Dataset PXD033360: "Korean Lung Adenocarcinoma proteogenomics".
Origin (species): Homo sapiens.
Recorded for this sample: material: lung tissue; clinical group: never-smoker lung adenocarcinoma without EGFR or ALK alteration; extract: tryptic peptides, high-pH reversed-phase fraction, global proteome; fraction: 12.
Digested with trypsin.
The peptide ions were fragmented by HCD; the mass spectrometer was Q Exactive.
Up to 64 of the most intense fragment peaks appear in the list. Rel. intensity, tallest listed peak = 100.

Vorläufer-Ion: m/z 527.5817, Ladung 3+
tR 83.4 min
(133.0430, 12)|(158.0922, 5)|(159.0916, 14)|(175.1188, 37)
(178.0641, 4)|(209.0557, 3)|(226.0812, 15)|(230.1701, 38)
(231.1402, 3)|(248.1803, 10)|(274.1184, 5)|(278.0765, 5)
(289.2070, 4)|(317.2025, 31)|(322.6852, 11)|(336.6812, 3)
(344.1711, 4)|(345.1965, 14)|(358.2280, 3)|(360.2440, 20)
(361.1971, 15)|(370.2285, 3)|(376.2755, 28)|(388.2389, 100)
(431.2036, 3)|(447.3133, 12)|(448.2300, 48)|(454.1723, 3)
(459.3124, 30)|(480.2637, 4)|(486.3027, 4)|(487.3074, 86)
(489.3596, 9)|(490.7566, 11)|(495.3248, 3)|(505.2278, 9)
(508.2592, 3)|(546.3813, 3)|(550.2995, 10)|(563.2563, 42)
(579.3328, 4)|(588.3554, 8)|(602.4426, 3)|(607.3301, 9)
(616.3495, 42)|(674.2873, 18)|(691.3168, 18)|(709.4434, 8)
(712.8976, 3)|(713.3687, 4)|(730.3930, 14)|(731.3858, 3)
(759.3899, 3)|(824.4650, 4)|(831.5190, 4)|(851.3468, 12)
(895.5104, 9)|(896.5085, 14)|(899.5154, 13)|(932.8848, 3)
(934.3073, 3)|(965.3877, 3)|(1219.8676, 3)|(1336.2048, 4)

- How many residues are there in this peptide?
  The peptide is 11 residues long.

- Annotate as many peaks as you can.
  y(1) +R 175.1188
y(2) +W 361.1971
y(3) +S 448.2300
y(4) +D 563.2563
y(5) +Q 691.3168
y(6) +C[+57.0215] 851.3468
y(7) +N 965.3877
b(1) +[+229.1629]-S 317.2025
b(2) +A 388.2389
b(3) +V 487.3074
b(4) +E 616.3495
b(5) +N 730.3930
y(1)-17 158.0922
y(2)-17 344.1711
y(3)-17 431.2036
y(5)-17 674.2873
b(2)-18 370.2285
b(5)-17 713.3687
a(1) 289.2070
a(2) 360.2440
a(3) 459.3124
a(4) 588.3554
int(SW) 274.1184
immonium C(cam) 133.0430
immonium W 159.0916
whole tag 230.1701

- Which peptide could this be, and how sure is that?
  1. [+229.1629]-SAVENC[+57.0215]QDSWR, probability 0.99